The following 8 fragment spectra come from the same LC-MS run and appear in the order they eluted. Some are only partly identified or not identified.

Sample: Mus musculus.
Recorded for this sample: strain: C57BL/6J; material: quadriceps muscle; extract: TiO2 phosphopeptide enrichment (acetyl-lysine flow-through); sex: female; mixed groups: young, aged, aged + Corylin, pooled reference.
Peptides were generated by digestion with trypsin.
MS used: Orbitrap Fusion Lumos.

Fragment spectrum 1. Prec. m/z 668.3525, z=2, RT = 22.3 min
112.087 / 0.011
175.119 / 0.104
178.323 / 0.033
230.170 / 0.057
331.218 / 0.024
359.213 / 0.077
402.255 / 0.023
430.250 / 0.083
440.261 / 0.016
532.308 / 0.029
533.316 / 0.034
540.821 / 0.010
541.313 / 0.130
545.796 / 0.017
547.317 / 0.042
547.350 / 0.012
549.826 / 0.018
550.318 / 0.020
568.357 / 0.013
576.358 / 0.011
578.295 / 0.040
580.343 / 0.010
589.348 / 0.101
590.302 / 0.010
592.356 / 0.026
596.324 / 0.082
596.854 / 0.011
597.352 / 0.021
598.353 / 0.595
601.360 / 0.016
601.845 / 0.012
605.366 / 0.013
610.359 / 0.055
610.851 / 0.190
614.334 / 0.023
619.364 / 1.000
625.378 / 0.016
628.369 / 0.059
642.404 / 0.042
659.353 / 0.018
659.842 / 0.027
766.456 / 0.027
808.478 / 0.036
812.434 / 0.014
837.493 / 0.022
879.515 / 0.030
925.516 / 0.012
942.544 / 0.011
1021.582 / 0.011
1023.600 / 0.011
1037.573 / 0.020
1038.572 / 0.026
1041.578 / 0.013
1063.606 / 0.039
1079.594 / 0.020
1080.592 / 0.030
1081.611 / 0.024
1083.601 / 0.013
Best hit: [TMT6plex]-EAPS[Phospho]PTLRR
How sure: almost certain
Modified residues: a TMT 6/10/11-plex tag on the N-terminus and phosphorylation on S4; Calculated monoisotopic mass: 1334.6911 Da; Cleavages seen: 5 of 8; Observed mass: 1334.690 Da
Assigned peaks: imm R-NH3 112.087; y1 175.119; cleaved tag 230.170; y2 331.218; b1 359.213; a2 402.255; b2 430.250; y8-H3PO4 2+ 440.261; b8-H3PO4 2+ 532.308; b4-H3PO4 596.324; parent-H3PO4 2+ 619.364; y5-NH3 625.378; y5 642.404; parent-H2O 2+ 659.353; parent-NH3 2+ 659.842; y7-H3PO4 808.478; y8-H3PO4 879.515; b8-H3PO4 1063.606

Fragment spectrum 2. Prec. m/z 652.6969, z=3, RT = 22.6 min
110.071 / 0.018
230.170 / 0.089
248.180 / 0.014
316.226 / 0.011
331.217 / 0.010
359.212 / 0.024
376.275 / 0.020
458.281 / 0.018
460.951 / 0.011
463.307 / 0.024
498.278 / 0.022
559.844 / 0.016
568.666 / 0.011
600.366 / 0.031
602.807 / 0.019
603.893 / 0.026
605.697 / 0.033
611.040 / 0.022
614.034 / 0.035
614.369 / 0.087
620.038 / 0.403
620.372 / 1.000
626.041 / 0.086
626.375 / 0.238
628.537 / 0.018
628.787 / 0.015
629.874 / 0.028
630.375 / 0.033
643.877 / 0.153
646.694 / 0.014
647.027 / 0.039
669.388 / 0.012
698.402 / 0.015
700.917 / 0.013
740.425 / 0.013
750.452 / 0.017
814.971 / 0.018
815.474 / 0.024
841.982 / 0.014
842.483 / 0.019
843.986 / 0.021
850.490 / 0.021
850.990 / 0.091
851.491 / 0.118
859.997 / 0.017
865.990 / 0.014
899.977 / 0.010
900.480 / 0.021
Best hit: [TMT6plex]-EVTTTK[TMT6plex]AS[Phospho]HSK[TMT6plex]
How sure: highly likely
Modified residues: a TMT 6/10/11-plex tag on the N-terminus, a TMT 6/10/11-plex tag on K6, phosphorylation on S8 and a TMT 6/10/11-plex tag on K11; Calculated monoisotopic mass: 1955.0697 Da; Cleavages seen: 6 of 10; Observed mass: 1955.069 Da
Assigned peaks: imm H 110.071; cleaved tag 230.170; a1 331.217; b1 359.212; y1 376.275; b2 458.281; y2 463.307; b6 2+ 559.844; y3 600.366; parent-H3PO4 3+ 620.038; b8-H3PO4 2+ 629.874; b8-H3PO4 2+ isotope 630.375; parent-H2O 3+ 646.694; parent-NH3 3+ 647.027; y4-H3PO4 669.388; b9-H3PO4 2+ 698.402; y9-H3PO4 2+ 700.917; y5-H3PO4 740.425; y10-H3PO4 2+ 750.452

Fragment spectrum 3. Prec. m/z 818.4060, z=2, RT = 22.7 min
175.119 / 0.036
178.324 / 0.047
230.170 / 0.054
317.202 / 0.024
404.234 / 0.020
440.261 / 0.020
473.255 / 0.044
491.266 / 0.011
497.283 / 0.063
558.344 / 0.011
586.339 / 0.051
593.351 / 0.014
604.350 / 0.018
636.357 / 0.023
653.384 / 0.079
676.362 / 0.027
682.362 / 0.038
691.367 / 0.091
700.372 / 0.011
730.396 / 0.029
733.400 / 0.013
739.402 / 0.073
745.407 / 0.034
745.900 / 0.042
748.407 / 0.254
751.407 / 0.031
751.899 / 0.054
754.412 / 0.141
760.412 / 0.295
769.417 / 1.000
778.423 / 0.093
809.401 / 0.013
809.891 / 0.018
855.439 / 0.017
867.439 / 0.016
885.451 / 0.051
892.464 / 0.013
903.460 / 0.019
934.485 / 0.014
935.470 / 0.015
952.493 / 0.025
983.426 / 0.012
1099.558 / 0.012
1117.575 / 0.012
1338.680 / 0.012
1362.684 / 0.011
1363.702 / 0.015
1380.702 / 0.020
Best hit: [TMT6plex]-SSS[Phospho]LPSDRGPPAR
How sure: more likely than not
Next best: [TMT6plex]-SSSLPS[Phospho]DRGPPAR, less likely
Positional isomers that this scan does not fully resolve.
Observed mass: 1634.797 Da
Assigned peaks (best match): y1 175.119; cleaved tag 230.170; b1 317.202; b2 404.234; y4 440.261; b3-H3PO4 473.255; y5 497.283; b4-H3PO4 586.339; y6-NH3 636.357; y6 653.384; b12-H3PO4 2+ 682.362; parent-H3PO4 2+ 769.417; parent-H2O 2+ 809.401; parent-NH3 2+ 809.891; y8 855.439; b7-H3PO4 885.451; y9-H2O 934.485; y9-NH3 935.470; y9 952.493; b7 983.426

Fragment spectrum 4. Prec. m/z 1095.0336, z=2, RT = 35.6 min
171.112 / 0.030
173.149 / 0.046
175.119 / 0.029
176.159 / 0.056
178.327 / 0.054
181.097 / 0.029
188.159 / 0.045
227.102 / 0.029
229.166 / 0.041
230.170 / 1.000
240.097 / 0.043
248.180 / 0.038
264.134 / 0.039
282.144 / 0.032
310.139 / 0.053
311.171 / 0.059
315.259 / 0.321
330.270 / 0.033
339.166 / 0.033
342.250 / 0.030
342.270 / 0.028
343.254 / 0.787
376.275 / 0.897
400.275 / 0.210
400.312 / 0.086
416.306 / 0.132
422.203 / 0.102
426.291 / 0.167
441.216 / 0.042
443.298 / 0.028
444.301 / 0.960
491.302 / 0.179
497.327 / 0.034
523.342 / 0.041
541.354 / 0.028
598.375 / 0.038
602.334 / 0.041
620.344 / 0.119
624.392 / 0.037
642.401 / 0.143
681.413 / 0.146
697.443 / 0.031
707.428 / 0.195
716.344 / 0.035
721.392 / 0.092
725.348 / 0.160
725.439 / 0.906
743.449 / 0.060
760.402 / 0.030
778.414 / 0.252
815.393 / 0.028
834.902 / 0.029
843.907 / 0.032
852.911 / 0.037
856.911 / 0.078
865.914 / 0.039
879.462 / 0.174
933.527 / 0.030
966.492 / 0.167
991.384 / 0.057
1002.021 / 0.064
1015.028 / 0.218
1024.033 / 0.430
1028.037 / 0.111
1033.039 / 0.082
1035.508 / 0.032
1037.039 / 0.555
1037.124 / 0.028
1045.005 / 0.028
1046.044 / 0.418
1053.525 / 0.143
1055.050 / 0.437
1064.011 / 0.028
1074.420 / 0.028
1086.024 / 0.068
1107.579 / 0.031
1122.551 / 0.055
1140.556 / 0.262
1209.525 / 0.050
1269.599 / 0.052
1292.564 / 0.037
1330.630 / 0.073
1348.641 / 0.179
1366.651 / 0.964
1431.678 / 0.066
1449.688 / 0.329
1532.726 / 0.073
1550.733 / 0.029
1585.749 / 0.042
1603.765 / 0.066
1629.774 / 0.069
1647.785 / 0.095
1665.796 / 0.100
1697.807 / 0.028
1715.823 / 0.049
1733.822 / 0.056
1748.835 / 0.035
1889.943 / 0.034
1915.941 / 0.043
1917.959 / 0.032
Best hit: [TMT6plex]-LTPTT[Phospho]PESSSTGTEDK[TMT6plex]
How sure: almost certain
Modified residues: a TMT 6/10/11-plex tag on the N-terminus, phosphorylation on T5 and a TMT 6/10/11-plex tag on K16; Calculated monoisotopic mass: 2188.0554 Da; Cleavages seen: 15 of 15; Observed mass: 2188.053 Da
Assigned peaks: internal-PE 227.102; cleaved tag 230.170; a1 315.259; b1 343.254; y1 376.275; a2 416.306; b2-H2O 426.291; b2 444.301; y2 491.302; b3-H2O 523.342; b3 541.354; y3-H2O 602.334; y3 620.344; b4-H2O 624.392; b4 642.401; y4 721.392; y12-H3PO4 2+ 725.348; b5-H3PO4 725.439; y5-H2O 760.402; y5 778.414; y6 879.462; y7 966.492; y8-H2O 1035.508; parent-H3PO4 2+ 1046.044; y8 1053.525; parent-H2O 2+ 1086.024; y9-H2O 1122.551; y9 1140.556; y10 1269.599; y11-H2O 1348.641; y11 1366.651; y12-H3PO4 1449.688; y13-H3PO4 1550.733; y14-H3PO4 1647.785; b15-H3PO4 1715.823; y15-H3PO4 1748.835

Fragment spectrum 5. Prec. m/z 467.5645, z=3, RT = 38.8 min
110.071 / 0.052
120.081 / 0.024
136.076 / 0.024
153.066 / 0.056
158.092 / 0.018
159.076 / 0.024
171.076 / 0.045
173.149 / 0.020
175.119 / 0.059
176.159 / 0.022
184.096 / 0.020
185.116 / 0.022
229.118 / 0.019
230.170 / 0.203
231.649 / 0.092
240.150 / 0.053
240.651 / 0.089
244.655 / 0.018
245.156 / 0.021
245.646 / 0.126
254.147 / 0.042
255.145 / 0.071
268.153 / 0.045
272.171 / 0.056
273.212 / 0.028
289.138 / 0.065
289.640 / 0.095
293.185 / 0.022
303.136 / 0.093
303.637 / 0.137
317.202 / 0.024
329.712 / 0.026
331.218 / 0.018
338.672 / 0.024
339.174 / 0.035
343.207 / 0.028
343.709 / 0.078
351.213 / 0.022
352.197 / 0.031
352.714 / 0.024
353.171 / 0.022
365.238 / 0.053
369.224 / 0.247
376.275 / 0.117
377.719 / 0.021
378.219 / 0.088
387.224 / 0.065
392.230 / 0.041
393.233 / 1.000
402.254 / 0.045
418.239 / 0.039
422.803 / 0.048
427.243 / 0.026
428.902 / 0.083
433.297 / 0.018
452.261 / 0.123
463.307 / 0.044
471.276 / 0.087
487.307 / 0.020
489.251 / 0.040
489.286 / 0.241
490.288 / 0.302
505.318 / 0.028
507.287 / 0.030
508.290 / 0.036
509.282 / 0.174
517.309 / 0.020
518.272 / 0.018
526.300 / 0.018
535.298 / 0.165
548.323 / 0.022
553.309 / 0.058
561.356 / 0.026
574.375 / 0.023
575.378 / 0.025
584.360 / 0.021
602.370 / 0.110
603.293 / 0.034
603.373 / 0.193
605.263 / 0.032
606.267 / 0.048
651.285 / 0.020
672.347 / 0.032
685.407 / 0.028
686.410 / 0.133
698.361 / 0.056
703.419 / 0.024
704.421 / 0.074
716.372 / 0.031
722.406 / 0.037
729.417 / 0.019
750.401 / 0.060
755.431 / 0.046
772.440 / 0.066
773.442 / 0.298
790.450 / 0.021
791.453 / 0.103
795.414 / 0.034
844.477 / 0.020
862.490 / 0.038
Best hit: [TMT6plex]-YPPYTT[Phospho]PPR
How sure: almost certain
Modified residues: a TMT 6/10/11-plex tag on the N-terminus and phosphorylation on T6; Calculated monoisotopic mass: 1399.6740 Da; Cleavages seen: 6 of 8; Observed mass: 1399.672 Da
Assigned peaks: imm Y 136.076; y1-NH3 158.092; y1 175.119; y3 2+ 185.116; cleaved tag 230.170; y2-NH3 255.145; y2 272.171; y3-H2O 351.213; y3-NH3 352.197; a1 365.238; y3 369.224; b1 393.233; y4-H3PO4 452.261; b2 490.288; y5-H3PO4 553.309; y5 651.285; y6-H3PO4 716.372; a4 722.406; b4 750.401

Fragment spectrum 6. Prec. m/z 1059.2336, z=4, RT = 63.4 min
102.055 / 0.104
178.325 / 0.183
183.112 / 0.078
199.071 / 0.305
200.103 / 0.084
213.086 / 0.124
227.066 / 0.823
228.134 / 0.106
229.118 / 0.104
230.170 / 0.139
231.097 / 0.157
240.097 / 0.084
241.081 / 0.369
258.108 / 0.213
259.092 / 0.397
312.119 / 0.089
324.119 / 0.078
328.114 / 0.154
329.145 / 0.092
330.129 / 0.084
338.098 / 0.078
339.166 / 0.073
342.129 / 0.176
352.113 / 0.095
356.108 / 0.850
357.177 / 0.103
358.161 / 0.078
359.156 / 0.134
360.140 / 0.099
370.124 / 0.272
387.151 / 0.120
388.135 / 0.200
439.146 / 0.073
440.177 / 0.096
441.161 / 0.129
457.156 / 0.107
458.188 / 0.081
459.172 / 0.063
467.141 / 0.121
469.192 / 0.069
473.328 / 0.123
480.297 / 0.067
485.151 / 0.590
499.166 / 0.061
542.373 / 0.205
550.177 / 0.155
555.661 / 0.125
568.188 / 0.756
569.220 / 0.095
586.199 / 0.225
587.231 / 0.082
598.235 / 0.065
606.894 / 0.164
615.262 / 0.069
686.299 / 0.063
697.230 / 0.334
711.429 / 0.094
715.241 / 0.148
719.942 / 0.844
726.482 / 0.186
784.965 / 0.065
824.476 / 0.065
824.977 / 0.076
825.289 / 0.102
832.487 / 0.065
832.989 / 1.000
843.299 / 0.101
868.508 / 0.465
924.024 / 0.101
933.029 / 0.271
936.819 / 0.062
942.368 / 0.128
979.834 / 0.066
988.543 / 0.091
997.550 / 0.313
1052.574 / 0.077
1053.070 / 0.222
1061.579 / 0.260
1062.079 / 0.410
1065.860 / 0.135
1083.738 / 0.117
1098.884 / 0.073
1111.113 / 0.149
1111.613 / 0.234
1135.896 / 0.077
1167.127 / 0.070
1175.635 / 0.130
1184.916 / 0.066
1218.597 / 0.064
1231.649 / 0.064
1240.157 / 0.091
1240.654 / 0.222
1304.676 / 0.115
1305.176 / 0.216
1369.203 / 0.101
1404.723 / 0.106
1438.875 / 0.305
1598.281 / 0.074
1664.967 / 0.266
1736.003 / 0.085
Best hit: [Acetyl]-S[Phospho]DEETEQVEEEAQEEEVQEEAPEPEEK[TMT6plex]PRPK[TMT6plex]
How sure: almost certain
Modified residues: acetylation on the N-terminus, phosphorylation on S1, a TMT 6/10/11-plex tag on K27 and a TMT 6/10/11-plex tag on K31; Calculated monoisotopic mass: 4232.9052 Da; Cleavages seen: 14 of 30; Observed mass: 4232.905 Da
Assigned peaks: imm E 102.055; internal-AQ 200.103; internal-ET-H2O 213.086; b2-H3PO4 227.066; internal-QV 228.134; internal-VE 229.118; cleaved tag 230.170; internal-ET 231.097; internal-EQ-H2O 240.097; internal-EE-H2O 241.081; internal-EQ 258.108; internal-EE 259.092; internal-EEA-H2O 312.119; internal-EAQ 329.145; internal-EEA 330.129; internal-EQV-H2O 339.166; internal-EET-H2O 342.129; b3-H3PO4 356.108; internal-EQV 357.177; internal-VEE 358.161; internal-TEQ 359.156; internal-EET 360.140; internal-EEE-H2O 370.124; internal-QEE 387.151; internal-EEE 388.135; internal-EEAQ 458.188; internal-EEEA 459.172; y2 473.328; y8 3+ 480.297; b4-H3PO4 485.151; y5 2+ 542.373; y10 3+ 555.661; b5-H3PO4 586.199; y6 2+ 606.894; y8-NH3 2+ 711.429; b6-H3PO4 715.241; y8 2+ 719.942; y4 726.482; y10-NH3 2+ 824.476; y10-NH3 2+ isotope 824.977; y10 2+ 832.989; b7-H3PO4 843.299; y11 2+ 868.508; y12-H2O 2+ 924.024; y12 2+ 933.029; b8-H3PO4 942.368; y13-H2O 2+ 988.543; y13 2+ 997.550; y14-H2O 2+ 1052.574; y14-NH3 2+ 1053.070; y14 2+ 1061.579; y14 2+ isotope 1062.079; y5 1083.738; y15 2+ 1111.113; y15 2+ isotope 1111.613; y16-NH3 2+ 1167.127; y16 2+ 1175.635; y17-NH3 2+ 1231.649; y17 2+ 1240.157; y17 2+ isotope 1240.654; y18 2+ 1304.676; y18 2+ isotope 1305.176; y8 1438.875; y10 1664.967; y11 1736.003

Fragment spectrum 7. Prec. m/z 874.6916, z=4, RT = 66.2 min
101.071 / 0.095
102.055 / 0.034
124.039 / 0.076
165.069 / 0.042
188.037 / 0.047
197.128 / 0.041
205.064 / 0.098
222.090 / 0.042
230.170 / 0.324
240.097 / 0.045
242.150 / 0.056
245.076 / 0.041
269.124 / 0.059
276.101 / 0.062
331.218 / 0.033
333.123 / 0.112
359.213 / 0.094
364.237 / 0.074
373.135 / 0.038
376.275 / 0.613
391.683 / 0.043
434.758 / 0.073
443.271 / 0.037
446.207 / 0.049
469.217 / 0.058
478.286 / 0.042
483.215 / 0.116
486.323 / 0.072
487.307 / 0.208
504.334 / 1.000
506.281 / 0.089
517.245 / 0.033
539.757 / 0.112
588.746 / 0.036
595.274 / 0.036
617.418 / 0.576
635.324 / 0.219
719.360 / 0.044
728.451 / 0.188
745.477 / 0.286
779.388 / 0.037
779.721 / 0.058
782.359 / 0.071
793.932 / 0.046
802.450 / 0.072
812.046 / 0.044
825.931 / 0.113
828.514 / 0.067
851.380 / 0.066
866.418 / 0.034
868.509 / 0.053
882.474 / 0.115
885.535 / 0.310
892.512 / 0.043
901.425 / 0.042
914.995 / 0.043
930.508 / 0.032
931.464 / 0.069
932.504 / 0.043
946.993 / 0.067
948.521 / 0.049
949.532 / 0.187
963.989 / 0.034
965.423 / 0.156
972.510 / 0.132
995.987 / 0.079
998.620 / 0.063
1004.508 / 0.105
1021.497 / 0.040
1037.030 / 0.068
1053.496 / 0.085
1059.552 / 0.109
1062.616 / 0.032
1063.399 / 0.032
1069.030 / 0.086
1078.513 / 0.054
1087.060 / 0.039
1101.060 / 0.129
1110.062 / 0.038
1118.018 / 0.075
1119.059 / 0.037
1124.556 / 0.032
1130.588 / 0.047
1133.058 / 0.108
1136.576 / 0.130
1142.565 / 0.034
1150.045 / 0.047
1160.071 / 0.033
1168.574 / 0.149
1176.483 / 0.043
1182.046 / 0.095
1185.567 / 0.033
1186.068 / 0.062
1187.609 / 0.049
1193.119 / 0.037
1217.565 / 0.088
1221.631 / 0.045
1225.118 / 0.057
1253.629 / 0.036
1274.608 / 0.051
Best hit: [TMT6plex]-EFEM[Oxidation]S[Phospho]NLQSK[TMT6plex]IEDEQALGM[Oxidation]QLQK[TMT6plex]
How sure: almost certain
Modified residues: a TMT 6/10/11-plex tag on the N-terminus, oxidation on M4, phosphorylation on S5, a TMT 6/10/11-plex tag on K10, oxidation on M19 and a TMT 6/10/11-plex tag on K23; Calculated monoisotopic mass: 3494.7283 Da; Cleavages seen: 18 of 22; Observed mass: 3494.737 Da
Assigned peaks: imm Q 101.071; imm E 102.055; internal-GM[Oxidation] 205.064; cleaved tag 230.170; internal-LQ 242.150; internal-ED 245.076; internal-M[Oxidation]Q 276.101; a1 331.218; internal-GM[Oxidation]Q 333.123; b1 359.213; internal-DEQ 373.135; y1 376.275; internal-LGM[Oxidation]Q 446.207; a2 478.286; y2-H2O 486.323; y2-NH3 487.307; y2 504.334; b2 506.281; internal-M[Oxidation]QLQ 517.245; y3 617.418; b3 635.324; y4-NH3 728.451; y4 745.477; b4 782.359; b10-H3PO4 2+ 825.931; y5-CH4SO 828.514; b5-H3PO4 851.380; b11-H3PO4 2+ 882.474; y6-CH4SO 885.535; y5 892.512; b11 2+ 931.464; y6-NH3 932.504; b12-H3PO4 2+ 946.993; y6 949.532; b6-H3PO4 965.423; b12 2+ 995.987; y7-CH4SO 998.620; b13-H3PO4 2+ 1004.508; b13 2+ 1053.496; y7 1062.616; b6 1063.399; b14-H3PO4 2+ 1069.030; b7-H3PO4 1078.513; b14 2+ 1118.018; b15-H3PO4 2+ 1133.058; b16-H3PO4 2+ 1168.574; b7 1176.483; b15 2+ 1182.046; b16 2+ 1217.565; b17-H3PO4 2+ 1225.118; b18-H3PO4 2+ 1253.629

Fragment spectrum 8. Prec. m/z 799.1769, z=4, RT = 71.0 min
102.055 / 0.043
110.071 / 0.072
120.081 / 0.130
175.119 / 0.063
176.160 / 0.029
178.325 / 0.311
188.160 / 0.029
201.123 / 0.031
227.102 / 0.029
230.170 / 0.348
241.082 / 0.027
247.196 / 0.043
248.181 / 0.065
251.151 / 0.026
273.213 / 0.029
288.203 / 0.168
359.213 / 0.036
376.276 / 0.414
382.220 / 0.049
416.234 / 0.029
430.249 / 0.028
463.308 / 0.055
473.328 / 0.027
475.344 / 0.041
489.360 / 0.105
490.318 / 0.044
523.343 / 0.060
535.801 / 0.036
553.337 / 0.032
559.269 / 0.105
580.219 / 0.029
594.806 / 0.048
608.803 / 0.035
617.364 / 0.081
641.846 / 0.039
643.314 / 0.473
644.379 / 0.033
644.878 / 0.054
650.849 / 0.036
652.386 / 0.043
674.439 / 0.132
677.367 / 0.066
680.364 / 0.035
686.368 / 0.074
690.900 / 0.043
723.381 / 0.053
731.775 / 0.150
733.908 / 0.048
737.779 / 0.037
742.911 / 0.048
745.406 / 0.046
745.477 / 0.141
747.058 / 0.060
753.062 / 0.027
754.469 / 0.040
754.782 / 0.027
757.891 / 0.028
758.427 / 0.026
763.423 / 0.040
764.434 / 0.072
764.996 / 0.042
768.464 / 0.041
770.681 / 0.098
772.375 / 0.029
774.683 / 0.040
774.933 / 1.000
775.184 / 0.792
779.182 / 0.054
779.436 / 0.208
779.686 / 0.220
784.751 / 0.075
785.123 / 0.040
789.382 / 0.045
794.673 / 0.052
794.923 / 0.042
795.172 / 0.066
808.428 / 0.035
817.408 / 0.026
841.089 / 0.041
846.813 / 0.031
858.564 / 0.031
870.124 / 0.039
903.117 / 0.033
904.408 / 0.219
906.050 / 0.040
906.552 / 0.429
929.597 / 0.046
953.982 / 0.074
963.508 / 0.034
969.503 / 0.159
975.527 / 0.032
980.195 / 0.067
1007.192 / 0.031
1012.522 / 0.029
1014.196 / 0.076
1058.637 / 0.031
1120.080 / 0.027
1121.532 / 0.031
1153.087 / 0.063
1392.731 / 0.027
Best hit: [TMT6plex]-EAETQDGRVS[Phospho]PGEK[TMT6plex]LEAIAGQLK[TMT6plex]
How sure: more likely than not
Next best: [TMT6plex]-EAET[Phospho]QDGRVSPGEK[TMT6plex]LEAIAGQLK[TMT6plex], less likely
Positional isomers that this scan does not fully resolve.
Observed mass: 3192.678 Da
Assigned peaks (best match): imm E 102.055; cleaved tag 230.170; b1 359.213; y1 376.276; b2 430.249; y2 489.360; y4 674.439; y5 745.477; y17 3+ 764.434; y10 2+ 764.996; parent-H3PO4 4+ 774.683; parent-H2O 4+ 794.673; parent-NH3 4+ 794.923; parent-NH3 4+ isotope 795.172; y6 858.564; y13 2+ 906.552; y7 929.597; y8 1058.637